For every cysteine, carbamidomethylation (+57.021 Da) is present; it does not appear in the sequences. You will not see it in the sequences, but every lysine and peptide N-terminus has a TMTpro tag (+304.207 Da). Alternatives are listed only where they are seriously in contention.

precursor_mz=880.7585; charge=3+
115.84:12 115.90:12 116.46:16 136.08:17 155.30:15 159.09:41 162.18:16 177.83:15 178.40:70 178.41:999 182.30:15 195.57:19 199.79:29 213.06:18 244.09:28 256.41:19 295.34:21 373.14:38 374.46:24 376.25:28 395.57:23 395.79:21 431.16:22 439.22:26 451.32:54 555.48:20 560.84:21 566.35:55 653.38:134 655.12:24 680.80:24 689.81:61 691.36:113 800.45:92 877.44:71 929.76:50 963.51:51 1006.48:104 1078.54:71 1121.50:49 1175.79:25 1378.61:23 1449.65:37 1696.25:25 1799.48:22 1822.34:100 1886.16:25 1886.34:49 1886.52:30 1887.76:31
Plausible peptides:
* AEGEWEDQEALDYFSDK [99%]
Modified residues: only the fixed ones
Formula: C105[13C]14H172N22[15N]4O41
Matched intensity: 34%
Backbone bonds with an ion: 13 of 16
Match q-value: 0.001
Source protein: Bcl-2-associated transcription factor 1 (BCLAF1, Q9NYF8)
Residues: 371-387
Protein's organism: Homo sapiens
Stretches of unproven order: E2-E4, Q8-E9
Annotation:
- y3+, 653.38
- b4+, 691.36
- b6+, 1006.48
- y4+, 800.45
- b5+, 877.44
- y6+, 1078.54
- y2+, 566.35
- y1+, 451.32
- y5+, 963.51
- b7+, 1121.50
- W immonium, 159.09
- int(EDQ), 373.14
- b10+, 1449.65
- b1+, 376.25
- b9+, 1378.61
- int(WED), 431.16
- Y immonium, 136.08

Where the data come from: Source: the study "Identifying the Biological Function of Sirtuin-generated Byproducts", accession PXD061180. The sample is from Homo sapiens. Recorded for this sample: strain: HCT116; material: cell lysate; extract: soluble fraction after 48-58 °C heat gradient; multiplexed treatments: water control, O-acetyl-ADP-ribose, ADP-ribose, nicotinamide, NAD, AMP (1 mM each). The sample was digested using trypsin. Fragmentation was carried out by HCD, with Orbitrap Fusion Lumos as the instrument.